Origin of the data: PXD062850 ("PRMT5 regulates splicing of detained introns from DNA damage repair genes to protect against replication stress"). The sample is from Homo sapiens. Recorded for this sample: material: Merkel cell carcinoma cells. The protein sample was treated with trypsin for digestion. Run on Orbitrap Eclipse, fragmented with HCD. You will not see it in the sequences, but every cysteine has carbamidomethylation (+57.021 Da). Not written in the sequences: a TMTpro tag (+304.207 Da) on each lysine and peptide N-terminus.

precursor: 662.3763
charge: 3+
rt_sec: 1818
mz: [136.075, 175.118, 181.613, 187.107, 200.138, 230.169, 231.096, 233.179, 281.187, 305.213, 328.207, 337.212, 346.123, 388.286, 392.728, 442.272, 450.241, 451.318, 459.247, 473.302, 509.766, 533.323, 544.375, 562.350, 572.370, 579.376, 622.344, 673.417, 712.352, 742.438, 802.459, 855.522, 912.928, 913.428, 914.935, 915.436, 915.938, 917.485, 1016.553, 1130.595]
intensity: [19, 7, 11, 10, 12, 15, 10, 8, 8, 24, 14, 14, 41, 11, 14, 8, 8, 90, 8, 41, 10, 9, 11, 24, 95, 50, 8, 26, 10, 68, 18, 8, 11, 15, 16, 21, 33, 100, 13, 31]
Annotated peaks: y1 at 451.318, y2 at 579.376, y3 at 742.438, y4 at 855.522, b2 at 473.302, b3 at 572.370, b4 at 673.417, b5 at 802.459, b6 at 917.485, b7 at 1016.553, b8 at 1130.595, y2-NH3 at 562.350, a3 at 544.375, internal TE at 231.096, internal TED at 346.123, imm. Y at 136.075, whole tag at 305.213
Candidate: PAVTEDVNIYQK (prob. 99%)
Modified residues: only the fixed ones
Calculated mass: 1984.1126 Da
Error: -2.8 ppm
Cleavages seen: 10 of 11
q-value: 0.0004
Protein's organism: Homo sapiens
Residues whose order the peaks leave open: P1-A2